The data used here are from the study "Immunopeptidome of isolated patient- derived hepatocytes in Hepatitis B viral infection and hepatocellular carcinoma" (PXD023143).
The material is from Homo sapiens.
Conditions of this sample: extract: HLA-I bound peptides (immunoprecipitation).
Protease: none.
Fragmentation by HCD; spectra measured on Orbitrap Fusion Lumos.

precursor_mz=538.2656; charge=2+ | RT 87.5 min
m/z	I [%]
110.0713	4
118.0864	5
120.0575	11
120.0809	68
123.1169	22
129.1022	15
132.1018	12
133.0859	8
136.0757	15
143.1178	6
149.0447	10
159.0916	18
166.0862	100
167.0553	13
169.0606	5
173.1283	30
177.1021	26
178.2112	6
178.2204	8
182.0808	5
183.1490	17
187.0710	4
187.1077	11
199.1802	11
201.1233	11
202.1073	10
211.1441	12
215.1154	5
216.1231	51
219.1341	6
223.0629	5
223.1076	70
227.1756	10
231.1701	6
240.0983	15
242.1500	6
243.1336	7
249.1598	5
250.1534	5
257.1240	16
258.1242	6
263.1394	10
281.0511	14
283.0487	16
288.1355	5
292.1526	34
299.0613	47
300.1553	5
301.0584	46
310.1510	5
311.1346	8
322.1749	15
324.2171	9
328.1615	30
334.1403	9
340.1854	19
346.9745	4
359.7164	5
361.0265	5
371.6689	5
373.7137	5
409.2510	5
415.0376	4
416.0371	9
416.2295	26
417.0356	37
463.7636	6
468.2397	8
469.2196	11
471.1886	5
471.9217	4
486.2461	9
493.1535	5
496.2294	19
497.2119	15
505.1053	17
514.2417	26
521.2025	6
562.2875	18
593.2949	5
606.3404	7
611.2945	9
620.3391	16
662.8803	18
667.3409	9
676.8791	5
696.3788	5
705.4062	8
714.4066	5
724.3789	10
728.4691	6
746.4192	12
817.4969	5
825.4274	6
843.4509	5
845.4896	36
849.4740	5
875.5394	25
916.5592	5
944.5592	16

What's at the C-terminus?
Phenylalanine (F).

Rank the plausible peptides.
QQAWPLEGF (0.99)

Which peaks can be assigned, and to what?
120.0809 -> immonium F; 159.0916 -> immonium W; 166.0862 -> y(1); 223.1076 -> y(2); 240.0983 -> b(2)-NH3; 257.1240 -> b(2); 300.1553 -> internal LEG; 310.1510 -> b(3)-H2O; 311.1346 -> b(3)-NH3; 322.1749 -> internal PLE-H2O; 328.1615 -> b(3); 334.1403 -> y(3)-H2O; 340.1854 -> internal PLE; 486.2461 -> a(4); 496.2294 -> b(4)-H2O; 497.2119 -> b(4)-NH3; 514.2417 -> b(4); 562.2875 -> y(5); 611.2945 -> b(5); 696.3788 -> a(6); 724.3789 -> b(6)

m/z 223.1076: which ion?
Ion: y(2). m/z: 223.1076. Corresponds to the last 2 residues (GF), charge 1+.